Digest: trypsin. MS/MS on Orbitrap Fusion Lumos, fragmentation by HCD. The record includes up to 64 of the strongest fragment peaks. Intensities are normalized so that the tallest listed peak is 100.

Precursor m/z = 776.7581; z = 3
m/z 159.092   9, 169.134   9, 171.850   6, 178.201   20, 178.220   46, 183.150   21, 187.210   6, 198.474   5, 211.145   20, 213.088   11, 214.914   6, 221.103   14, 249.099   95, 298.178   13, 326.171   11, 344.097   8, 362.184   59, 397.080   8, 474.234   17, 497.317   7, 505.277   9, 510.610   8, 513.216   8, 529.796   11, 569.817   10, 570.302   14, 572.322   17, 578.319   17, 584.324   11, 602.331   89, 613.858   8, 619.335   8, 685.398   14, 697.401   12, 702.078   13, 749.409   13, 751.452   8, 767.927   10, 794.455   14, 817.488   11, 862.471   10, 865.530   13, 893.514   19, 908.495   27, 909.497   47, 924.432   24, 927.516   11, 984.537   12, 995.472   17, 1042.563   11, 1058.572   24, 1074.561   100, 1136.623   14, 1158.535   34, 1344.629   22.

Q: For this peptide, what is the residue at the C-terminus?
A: Residue: lysine (K).

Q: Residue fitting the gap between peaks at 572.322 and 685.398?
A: The gap comes to 113.076. The residue that fits is leucine or isoleucine (L/I), residue mass 113.084.

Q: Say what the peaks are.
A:
| m/z | ion |
|---|---|
| 183.150 | LP-28 internal |
| 211.145 | LP internal |
| 213.088 | PD internal |
| 221.103 | a2 |
| 249.099 | b2 |
| 326.171 | PDL internal |
| 362.184 | b3 |
| 505.277 | y4 |
| 529.796 | b9(2+) |
| 569.817 | b10-17(2+) |
| 572.322 | b5 |
| 578.319 | b10(2+) |
| 602.331 | y5 |
| 619.335 | b11-17(2+) |
| 685.398 | b6 |
| 749.409 | y6 |
| 862.471 | y7 |
| 927.516 | b8-17 |
| 1058.572 | b9 |
| 1074.561 | y9 |

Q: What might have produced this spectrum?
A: (pyro)-QHLPLIKMNPVPDLFPPNFK
Posterior probability: 99%

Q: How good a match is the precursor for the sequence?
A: The calculated value is m/z 776.7573, and the resulting error is +1.0 ppm.